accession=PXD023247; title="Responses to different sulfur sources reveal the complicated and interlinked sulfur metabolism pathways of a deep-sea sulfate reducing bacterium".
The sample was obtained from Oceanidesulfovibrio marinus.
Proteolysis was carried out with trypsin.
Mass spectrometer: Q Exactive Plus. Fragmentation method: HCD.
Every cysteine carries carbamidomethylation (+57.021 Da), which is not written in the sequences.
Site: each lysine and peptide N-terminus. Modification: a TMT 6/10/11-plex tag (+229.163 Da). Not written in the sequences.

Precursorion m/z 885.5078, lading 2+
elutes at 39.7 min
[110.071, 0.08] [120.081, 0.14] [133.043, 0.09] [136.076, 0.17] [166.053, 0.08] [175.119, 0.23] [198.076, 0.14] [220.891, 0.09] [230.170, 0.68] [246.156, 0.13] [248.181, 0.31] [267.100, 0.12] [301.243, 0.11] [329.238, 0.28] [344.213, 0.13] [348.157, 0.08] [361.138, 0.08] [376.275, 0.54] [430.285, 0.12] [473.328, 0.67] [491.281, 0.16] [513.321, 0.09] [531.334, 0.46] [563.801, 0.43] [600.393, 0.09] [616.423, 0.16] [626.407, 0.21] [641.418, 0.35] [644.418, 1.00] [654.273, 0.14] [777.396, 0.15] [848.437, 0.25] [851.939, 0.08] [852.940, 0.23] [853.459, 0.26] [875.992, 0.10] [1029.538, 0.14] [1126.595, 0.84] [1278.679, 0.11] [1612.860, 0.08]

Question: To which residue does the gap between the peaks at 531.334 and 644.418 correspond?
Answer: Gap: 113.084 | Match: leucine or isoleucine (L/I) | Residue mass: 113.084

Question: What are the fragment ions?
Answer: y1 = 376.275, y2 = 473.328, y4 = 641.418, y7 = 1029.538, y8 = 1126.595, y8(2+) = 563.801, b1 = 329.238, b2 = 430.285, b3 = 531.334, b4 = 644.418, b3-H2O = 513.321, b4-H2O = 626.407, a1 = 301.243, a4 = 616.423, int PPCMPA = 654.273, Imm-C(cam) = 133.043, tag ion = 230.170

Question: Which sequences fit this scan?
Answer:
  VTTLPPCMPAPK | 0.99

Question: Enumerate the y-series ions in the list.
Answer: y1, y2, y4, y7 and y8.

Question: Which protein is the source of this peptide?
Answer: Asparagine--tRNA ligase (asnS, A0A6P1ZBL7), residues 174 to 185.